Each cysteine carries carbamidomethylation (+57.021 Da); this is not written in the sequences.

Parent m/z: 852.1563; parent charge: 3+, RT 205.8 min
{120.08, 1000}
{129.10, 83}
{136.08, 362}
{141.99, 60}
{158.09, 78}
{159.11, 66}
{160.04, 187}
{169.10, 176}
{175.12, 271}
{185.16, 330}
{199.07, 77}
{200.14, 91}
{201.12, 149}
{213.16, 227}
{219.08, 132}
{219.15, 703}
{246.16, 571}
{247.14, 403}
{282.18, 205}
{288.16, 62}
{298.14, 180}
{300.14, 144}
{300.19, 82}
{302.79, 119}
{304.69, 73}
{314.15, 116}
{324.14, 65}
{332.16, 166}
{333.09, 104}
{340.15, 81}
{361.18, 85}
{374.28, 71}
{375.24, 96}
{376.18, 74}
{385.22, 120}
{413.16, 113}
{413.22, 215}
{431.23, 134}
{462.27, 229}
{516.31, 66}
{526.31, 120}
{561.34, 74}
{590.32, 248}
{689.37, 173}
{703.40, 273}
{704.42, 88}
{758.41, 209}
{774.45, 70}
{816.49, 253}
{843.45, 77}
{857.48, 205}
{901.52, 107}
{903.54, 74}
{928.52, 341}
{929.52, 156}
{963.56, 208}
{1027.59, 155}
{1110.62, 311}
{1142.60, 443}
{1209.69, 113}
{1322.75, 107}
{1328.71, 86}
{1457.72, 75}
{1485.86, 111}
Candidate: VLSMLPAMLLYLVFFLLQSSLR, high
Modified residues: none; Formula: C123H200N26O28S2; Theoretical neutral mass: 2553.4467 Da; Explained intensity: 52%; Taxon: Proteus mirabilis; Neutral mass: 2553.447 Da; Order not shown by the fragments: V1-L2, L5-M8, Y11-L12, S20-L21
Labelled peaks: 175.12 is y1 +R, 375.24 is y3 +SL, 462.27 is y4 +S, 590.32 is y5 +Q, 703.40 is y6 +L, 816.49 is y7 +L, 963.56 is y8 +F, 1110.62 is y9 +F, 1209.69 is y10 +V, 1485.86 is y12 +YL, 213.16 is b2 +VL, 300.19 is b3 +S, 431.23 is b4 +M, 843.45 is b8, 158.09 is y1-17, 282.18 is b3-18, 413.22 is b4-18, 526.31 is b5-18, 185.16 is a2, 169.10 is internal PA, 201.12 is internal LS, 219.08 is internal SM, 300.14 is internal PAM, 314.15 is internal LSM-18, 332.16 is internal LSM, 689.37 is internal PAMLLY, 120.08 is imm F, 136.08 is imm Y
Probably mixed in: FVESVDVAVNLGIDAR/2 at m/z 852.45, with 246.16 is y2, 247.14 is b2, 361.18 is y3, 376.18 is b3, 857.48 is y8, 928.52 is y9, 1027.59 is y10, 1328.71 is y13

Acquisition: The study's record names Candida albicans and Proteus mirabilis HI4320. Sample conditions: strain: HI4320; medium: KBM cell culture medium; treatment: none (unconditioned medium); time: 5 h. enzyme=trypsin. The instrument used was Q Exactive HF.